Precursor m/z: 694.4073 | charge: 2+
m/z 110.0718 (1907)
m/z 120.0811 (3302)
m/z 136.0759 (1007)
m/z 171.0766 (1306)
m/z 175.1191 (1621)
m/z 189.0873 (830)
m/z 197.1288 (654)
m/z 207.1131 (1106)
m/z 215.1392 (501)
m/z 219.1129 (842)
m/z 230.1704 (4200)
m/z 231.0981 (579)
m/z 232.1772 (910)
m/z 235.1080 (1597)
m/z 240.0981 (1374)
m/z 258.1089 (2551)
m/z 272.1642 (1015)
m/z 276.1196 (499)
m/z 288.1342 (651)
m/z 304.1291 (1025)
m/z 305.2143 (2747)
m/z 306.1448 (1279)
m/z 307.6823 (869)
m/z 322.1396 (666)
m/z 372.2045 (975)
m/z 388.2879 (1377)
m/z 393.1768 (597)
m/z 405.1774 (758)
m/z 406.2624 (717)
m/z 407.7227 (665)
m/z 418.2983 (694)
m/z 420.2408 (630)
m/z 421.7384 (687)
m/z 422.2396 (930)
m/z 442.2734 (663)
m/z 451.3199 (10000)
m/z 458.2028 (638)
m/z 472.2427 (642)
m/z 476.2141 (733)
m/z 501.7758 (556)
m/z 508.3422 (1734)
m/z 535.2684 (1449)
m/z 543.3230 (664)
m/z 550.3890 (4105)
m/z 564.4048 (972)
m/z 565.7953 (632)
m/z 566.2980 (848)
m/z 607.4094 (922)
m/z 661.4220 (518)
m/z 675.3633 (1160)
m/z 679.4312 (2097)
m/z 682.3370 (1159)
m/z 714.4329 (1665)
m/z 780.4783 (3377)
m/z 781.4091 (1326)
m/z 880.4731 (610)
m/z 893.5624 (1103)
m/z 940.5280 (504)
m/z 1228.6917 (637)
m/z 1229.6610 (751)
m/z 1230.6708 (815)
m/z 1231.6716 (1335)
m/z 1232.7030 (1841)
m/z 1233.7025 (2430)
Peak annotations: y1 +K[TMTpro] = 451.3199, y2 +G = 508.3422, y3 +V = 607.4094, b1 +[TMTpro]-D = 420.2408, b2 +D = 535.2684, b3 +F = 682.3370, b4 +V = 781.4091, b5 +V = 880.4731, immonium F = 120.0811, intact tag = 305.2143
Peptide: [TMTpro]-DDFVVGK[TMTpro] (very high, 98%)
Modified residues: a TMTpro tag on the N-terminus and a TMTpro tag on K7 | Molecular formula: C51[13C]14H104N10[15N]4O18 | Cleavages seen: 6 of 6 | Measured neutral mass: 1386.800 Da | Residues whose order the peaks leave open: none

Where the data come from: organism=Arabidopsis thaliana. The sample: material: seedlings; medium: MS solid medium. The sample was digested using trypsin. MS2 spectra: HCD, acquired on Q Exactive HF.